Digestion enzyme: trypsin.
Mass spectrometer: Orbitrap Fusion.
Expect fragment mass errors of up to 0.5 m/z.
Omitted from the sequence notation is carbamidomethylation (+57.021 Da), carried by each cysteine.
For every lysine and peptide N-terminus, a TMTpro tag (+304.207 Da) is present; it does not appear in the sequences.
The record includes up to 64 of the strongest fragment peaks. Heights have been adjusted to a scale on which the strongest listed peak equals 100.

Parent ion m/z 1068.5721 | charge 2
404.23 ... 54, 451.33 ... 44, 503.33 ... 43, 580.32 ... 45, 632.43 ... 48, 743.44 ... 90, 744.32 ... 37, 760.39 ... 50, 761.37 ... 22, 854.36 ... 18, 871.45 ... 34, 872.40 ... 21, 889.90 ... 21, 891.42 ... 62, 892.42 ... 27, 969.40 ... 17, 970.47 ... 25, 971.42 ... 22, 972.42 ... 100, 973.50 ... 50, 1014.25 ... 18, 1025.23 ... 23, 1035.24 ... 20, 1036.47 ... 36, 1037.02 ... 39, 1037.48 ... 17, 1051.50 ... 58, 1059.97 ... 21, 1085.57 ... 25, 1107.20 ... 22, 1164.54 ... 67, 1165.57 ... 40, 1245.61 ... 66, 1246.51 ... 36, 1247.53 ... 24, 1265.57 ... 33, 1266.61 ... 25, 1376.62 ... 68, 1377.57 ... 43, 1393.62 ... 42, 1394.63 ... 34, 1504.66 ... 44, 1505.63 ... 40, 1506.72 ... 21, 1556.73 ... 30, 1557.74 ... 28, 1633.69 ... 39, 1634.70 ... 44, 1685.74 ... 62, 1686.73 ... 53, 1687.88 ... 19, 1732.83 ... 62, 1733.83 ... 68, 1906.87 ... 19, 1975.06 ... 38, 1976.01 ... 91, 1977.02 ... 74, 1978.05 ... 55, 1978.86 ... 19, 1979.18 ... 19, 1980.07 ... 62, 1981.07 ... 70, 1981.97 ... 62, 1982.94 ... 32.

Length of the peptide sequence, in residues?
Length: 12 residues.

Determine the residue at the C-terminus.
K = lysine.

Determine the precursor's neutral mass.
Taking the proton mass 1.00728 off the m/z and then multiplying by 2 gives 2135.130 Da.

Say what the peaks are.
451.33 = y1; 580.32 = y2; 743.44 = y3; 871.45 = y4; 972.42 = y5; 1085.57 = y6; 1245.61 = y7; 1376.62 = y8; 1504.66 = y9; 1633.69 = y10; 1732.83 = y11; 404.23 = b1; 503.33 = b2; 632.43 = b3; 760.39 = b4; 891.42 = b5; 1051.50 = b6; 1164.54 = b7; 1265.57 = b8; 1393.62 = b9; 1556.73 = b10; 1685.74 = b11; 854.36 = y4-NH3; 744.32 = y3 isotope; 761.37 = b4 isotope; 872.40 = y4 isotope; 892.42 = b5 isotope; 973.50 = y5 isotope; 1165.57 = b7 isotope; 1246.51 = y7 isotope; 1266.61 = b8 isotope; 1377.57 = y8 isotope; 1394.63 = b9 isotope; 1505.63 = y9 isotope; 1557.74 = b10 isotope; 1634.70 = y10 isotope; 1686.73 = b11 isotope; 1733.83 = y11 isotope

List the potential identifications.
VVEQMCITQYEK
Confidence: 99%
Not ruled out: n/a

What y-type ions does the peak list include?
y1, y2, y3, y4, y5, y6, y7, y8, y9, y10 and y11.